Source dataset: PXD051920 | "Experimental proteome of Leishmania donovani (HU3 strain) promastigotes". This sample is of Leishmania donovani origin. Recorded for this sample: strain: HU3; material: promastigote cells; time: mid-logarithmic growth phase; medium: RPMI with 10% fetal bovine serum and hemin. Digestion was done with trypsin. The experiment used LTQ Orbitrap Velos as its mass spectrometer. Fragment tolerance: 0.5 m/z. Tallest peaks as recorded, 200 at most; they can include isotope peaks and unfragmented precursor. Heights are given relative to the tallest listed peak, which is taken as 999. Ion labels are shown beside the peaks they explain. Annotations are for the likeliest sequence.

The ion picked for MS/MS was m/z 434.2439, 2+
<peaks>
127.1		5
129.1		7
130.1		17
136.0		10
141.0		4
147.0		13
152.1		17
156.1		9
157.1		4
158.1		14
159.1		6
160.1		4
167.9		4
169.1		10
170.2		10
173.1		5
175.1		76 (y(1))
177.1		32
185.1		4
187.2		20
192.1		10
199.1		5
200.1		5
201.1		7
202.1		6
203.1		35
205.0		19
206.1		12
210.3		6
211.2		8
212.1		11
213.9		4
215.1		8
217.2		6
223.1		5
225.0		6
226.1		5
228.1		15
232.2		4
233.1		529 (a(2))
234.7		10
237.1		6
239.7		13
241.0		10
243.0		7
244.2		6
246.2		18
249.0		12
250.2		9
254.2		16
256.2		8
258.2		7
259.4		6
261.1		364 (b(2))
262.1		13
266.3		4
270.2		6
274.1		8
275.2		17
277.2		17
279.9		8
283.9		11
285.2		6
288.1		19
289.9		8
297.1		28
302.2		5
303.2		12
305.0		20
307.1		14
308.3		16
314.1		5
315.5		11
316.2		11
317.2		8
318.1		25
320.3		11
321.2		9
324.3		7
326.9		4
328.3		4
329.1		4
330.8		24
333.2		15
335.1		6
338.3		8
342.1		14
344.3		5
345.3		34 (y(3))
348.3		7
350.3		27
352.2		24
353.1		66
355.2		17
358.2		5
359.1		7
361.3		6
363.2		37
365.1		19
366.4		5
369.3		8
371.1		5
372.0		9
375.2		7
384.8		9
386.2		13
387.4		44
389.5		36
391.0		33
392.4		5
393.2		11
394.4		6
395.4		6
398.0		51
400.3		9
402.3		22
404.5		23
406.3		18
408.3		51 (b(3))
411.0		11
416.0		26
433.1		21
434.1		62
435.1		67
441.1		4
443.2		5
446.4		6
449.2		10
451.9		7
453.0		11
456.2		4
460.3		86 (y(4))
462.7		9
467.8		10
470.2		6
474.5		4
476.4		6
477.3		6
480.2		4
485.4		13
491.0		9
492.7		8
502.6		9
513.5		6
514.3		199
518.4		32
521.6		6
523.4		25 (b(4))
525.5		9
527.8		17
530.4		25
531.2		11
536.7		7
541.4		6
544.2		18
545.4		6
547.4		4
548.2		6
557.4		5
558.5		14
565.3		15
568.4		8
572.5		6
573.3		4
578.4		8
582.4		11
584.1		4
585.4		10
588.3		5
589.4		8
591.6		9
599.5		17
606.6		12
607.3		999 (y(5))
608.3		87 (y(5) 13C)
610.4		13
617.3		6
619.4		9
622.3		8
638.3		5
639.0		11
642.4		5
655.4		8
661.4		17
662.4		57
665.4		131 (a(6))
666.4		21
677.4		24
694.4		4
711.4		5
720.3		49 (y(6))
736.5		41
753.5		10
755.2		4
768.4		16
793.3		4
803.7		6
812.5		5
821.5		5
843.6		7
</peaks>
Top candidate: FLFDVAR
Probability: 99%
Calculated monoisotopic mass: 866.4650 Da | Error: +9.5 ppm | Intensity explained: 49% | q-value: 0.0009